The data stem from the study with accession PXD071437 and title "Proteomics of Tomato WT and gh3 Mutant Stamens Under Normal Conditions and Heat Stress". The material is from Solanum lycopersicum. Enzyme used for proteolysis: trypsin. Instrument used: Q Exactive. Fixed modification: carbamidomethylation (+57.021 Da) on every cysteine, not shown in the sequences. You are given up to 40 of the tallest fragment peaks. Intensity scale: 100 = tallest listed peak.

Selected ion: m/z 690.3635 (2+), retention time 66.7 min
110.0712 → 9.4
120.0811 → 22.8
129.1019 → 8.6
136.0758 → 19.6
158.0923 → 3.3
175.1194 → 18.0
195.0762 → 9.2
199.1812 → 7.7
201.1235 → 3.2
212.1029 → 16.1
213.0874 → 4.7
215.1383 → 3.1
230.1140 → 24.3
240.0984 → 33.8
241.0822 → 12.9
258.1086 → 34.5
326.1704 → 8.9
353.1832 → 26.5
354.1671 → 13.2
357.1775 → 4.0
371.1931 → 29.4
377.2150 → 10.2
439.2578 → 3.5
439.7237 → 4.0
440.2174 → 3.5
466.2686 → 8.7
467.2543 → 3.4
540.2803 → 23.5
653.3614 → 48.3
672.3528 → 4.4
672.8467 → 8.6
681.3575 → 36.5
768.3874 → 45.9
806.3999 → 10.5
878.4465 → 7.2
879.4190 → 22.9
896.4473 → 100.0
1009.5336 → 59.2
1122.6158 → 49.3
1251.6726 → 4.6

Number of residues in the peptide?
Length: 11 residues.

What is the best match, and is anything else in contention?
QELIQDLYTTR - 0.99

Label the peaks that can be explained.
136.08 (imm. Y), 158.09 (y1-NH3), 175.12 (y1), 230.11 (a2), 240.10 (b2-H2O), 241.08 (b2-NH3), 258.11 (b2), 353.18 (b3-H2O), 354.17 (b3-NH3), 357.18 (IQD internal), 371.19 (b3), 377.22 (y3), 439.72 (y7-H2O++), 440.22 (y7-NH3++), 466.27 (b4-H2O), 467.25 (b4-NH3), 540.28 (y4), 653.36 (y5), 681.36 (precursor-H2O++), 768.39 (y6), 878.45 (y7-H2O), 879.42 (y7-NH3), 896.45 (y7), 1009.53 (y8), 1122.62 (y9)